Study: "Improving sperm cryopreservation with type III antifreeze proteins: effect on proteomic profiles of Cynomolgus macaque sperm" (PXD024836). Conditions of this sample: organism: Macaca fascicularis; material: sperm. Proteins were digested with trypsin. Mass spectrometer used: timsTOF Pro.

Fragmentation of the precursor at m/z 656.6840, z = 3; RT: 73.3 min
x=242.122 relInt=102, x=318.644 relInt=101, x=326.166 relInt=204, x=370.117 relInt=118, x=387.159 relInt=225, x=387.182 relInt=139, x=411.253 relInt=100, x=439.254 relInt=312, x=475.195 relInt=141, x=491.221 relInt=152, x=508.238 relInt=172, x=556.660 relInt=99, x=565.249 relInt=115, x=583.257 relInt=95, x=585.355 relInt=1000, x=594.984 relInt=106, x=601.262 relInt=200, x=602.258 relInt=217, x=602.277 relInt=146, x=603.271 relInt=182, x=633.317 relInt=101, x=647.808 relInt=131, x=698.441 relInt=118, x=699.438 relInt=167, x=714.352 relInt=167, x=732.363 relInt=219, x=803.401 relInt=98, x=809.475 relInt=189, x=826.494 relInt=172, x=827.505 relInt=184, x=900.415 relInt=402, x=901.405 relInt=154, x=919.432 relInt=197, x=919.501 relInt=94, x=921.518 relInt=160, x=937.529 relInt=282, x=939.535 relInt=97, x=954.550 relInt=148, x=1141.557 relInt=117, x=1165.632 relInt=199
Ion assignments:
585.355 y5+
698.441 y6+ +L
826.494 y7+ +Q
954.550 y8+ +Q
387.159 b3+ +(-17.03)-QFQ
602.258 b5+ +SQ
901.405 b8+ +LAD
809.475 y7-NH3+
937.529 y8-NH3+
1165.632 y10-NH3+
326.166 LPD internal
439.254 LPDI internal
491.221 FQSQ internal
827.505 y7+ M+1
Hits:
* (-17.03)-QFQSQLADLQQLPDILK, 90%
Modifications: cyclisation to pyroglutamate on the N-terminus
Formula: C89H142N22O28
Precursor mass error: -3.2 ppm
Explained intensity: 49%
Bond coverage: 7 of 16
Order not shown by the fragments: Q1-Q3, S4-Q5, L6-D8, P13-K17